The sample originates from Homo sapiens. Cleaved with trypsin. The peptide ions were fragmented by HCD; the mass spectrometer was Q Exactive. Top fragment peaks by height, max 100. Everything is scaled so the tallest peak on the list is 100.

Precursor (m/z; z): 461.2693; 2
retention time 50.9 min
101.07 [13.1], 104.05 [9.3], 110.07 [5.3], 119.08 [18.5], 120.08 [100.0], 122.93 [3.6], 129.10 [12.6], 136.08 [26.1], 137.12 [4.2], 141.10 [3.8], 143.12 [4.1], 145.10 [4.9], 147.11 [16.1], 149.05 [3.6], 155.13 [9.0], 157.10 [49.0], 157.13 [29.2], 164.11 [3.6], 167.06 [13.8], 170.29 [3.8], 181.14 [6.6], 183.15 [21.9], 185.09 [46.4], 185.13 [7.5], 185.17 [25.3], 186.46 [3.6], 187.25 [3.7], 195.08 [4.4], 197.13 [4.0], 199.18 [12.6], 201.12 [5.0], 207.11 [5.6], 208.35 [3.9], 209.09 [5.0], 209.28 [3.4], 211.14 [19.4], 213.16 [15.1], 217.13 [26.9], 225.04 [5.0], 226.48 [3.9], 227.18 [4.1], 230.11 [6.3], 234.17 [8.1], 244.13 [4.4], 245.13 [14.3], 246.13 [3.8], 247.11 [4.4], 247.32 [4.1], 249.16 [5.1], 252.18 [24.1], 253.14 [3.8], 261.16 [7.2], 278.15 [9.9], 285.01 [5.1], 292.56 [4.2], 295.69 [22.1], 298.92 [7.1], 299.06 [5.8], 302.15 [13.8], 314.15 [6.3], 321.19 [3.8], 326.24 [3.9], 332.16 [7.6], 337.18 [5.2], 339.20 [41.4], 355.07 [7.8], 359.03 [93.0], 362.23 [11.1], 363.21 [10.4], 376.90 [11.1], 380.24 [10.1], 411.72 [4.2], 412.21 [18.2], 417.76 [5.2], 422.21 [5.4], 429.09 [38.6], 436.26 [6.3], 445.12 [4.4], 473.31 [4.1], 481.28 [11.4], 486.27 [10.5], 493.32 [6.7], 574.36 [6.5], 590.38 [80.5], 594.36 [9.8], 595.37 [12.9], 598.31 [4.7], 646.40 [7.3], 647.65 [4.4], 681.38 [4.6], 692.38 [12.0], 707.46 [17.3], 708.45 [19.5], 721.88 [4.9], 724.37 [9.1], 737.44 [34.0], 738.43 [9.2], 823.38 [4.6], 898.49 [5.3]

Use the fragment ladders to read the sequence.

The precursor has m/z 461.2693 and charge 2+, which gives a neutral mass of 920.524 Da.

Start at 19.018 (water plus a proton) and follow the y series from the C-terminus:
y1 155.13: +136.11 = K(+8.01)
y2 252.18: +97.05 = P
y3 380.24: +128.06 = Q
y4 493.32: +113.08 = L/I
y5 590.38: +97.06 = P
y6 737.44: +147.06 = F
MH+ exceeds the last y ion by 184.09, corresponding to a gap, perhaps P + S

b series from the N-terminal end, starting value H+ (1.007):
b2 185.09: +184.08 = a gap, perhaps P + S
b3 332.16: +147.07 = F

Reading, N- to C-terminus: {184.08}FPLQPK[+8.0142] (unresolved stretches are given as masses). Read L as L or I.

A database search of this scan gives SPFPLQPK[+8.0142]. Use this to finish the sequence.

SP weighs 184.085, for the gap of 184.08.
Peptide mass: 920.521 Da (calculated).

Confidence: 99%
Peak identities:
101.07 Q immonium
120.08 F immonium
137.12 y_1-H2O
155.13 y_1
157.10 a_2
185.09 b_2
234.17 y_2-H2O
252.18 y_2
295.69 y_5(2+)
314.15 b_3-H2O
332.16 b_3
339.20 internal PLQ
362.23 y_3-H2O
363.21 y_3-NH3
380.24 y_3
417.76 y_7(2+)
486.27 internal FPLQ
493.32 y_4
590.38 y_5
737.44 y_6